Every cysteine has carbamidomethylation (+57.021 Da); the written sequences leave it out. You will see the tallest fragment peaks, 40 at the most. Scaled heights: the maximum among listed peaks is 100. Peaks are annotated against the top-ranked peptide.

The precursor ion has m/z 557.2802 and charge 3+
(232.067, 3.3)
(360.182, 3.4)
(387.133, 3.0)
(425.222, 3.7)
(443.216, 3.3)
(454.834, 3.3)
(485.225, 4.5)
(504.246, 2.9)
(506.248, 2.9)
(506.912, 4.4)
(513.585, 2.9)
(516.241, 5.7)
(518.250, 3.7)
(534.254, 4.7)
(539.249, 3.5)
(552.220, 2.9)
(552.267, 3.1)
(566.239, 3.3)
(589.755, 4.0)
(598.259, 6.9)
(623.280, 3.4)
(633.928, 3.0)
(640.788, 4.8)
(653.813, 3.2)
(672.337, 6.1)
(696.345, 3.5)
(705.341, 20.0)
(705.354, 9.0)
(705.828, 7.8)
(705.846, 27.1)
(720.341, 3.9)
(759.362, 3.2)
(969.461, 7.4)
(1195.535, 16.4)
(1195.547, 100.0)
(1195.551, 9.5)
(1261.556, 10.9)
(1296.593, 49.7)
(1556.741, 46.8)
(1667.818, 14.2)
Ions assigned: y7 (969.461); y7++ (485.225); y9 +PE (1195.547); y10 +T (1296.593); y11++ +I (705.341); y12 +F (1556.741); y9-NH3++ (589.755); y11-H2O++ (696.345); PEC internal (387.133); y11++ 13C (705.846)
Putative peptide: LFITPECKNEYQK
ID confidence: 90%
Modifications: only the fixed ones
Elemental formula: C75H116N18O23S
Theoretical neutral mass: 1668.8181 Da
Precursor mass error: +0.4 ppm
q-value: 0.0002
Precursor neutral mass: 1668.819 Da

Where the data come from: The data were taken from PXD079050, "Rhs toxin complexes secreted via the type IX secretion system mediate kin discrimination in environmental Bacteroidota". Organism of origin: Chryseobacterium nematophagum. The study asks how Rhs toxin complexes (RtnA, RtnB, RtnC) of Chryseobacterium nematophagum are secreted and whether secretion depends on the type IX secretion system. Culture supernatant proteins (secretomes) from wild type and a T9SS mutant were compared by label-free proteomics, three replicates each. Sample conditions: material: culture supernatant (secreted proteins); genotype: wild type; time: overnight culture; extract: TCA precipitation. The digest was prepared with trypsin. Instrument for these spectra: timsTOF HT.